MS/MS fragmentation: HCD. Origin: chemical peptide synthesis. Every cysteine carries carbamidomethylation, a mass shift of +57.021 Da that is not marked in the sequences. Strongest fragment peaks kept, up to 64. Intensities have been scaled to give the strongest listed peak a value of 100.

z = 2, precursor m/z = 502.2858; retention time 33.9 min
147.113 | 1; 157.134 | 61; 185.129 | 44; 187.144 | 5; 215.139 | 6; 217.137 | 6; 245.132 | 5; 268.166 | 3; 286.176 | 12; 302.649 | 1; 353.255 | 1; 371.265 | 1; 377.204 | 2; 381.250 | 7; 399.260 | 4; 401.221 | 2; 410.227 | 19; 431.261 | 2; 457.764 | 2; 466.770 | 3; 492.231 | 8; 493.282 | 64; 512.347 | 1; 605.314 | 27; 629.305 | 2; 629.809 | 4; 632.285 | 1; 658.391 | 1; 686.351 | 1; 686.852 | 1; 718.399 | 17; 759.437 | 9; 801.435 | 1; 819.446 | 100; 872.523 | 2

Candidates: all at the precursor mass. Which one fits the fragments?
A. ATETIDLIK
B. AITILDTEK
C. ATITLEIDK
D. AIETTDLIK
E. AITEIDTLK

(B)

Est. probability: 99%
Explained peaks: 819.446 -> y7, 493.282 -> parent-H2O²⁺, 157.134 -> a2, 185.129 -> b2, 605.314 -> y5, 410.227 -> y7²⁺, 718.399 -> y6, 286.176 -> b3, 492.231 -> y4, 381.250 -> b4-H2O, 215.139 -> int IT, 187.144 -> int IT-CO, 399.260 -> b4, 268.166 -> b3-H2O, 466.770 -> y8²⁺, 377.204 -> y3, 401.221 -> y7-H2O²⁺, 457.764 -> y8-H2O²⁺, 512.347 -> b5, 371.265 -> a4, 801.435 -> y7-H2O, 147.113 -> y1
Likely co-fragmented peptide: MLTNLGLNK (2+), giving 245.132 -> b2, 431.261 -> y4, 658.391 -> y6, 759.437 -> y7, 872.523 -> y8